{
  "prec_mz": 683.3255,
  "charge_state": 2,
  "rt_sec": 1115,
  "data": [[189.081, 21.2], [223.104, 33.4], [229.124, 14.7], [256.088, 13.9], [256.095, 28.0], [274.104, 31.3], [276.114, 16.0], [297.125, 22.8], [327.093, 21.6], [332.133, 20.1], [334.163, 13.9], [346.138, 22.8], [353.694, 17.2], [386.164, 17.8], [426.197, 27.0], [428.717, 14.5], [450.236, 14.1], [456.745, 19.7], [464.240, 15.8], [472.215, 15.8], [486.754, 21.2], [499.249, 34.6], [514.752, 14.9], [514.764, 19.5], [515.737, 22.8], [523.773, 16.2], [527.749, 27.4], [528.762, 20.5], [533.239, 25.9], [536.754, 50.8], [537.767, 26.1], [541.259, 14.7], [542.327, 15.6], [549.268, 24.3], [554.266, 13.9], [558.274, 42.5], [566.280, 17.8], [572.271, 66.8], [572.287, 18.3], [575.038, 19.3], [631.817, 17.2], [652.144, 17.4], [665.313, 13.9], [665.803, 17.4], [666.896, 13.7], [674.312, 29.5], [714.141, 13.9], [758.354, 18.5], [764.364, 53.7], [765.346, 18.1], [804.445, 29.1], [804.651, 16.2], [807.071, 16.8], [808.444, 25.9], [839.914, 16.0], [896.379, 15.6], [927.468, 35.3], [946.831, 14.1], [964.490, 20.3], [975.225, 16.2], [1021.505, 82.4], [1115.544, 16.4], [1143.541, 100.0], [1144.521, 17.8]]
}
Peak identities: y(2) 223.104, b(3)-H2O 256.095, b(3) 274.104, b(12)-H2O++ 527.749, b(12)++ 536.754, y(12)-H2O++ 537.767, y(13)-H2O++ 566.280, b(13)++ 572.271, precursor-H2O++ 674.312, y(8) 764.364, y(10) 964.490, y(11) 1021.505, a(13) 1115.544, b(13) 1143.541
Match: DTGAGSIREAGGAFG 0.90
Modifications: none
Calculated mass: 1364.6321 Da
Precursor mass error: +3.2 ppm
Explained intensity: 38%
Bond coverage: 6 of 14

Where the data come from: Organism: Mus musculus. Sample details: material: cerebellum; extract: endogenous peptide extract. Protease digestion: not performed. Instrument: timsTOF HT.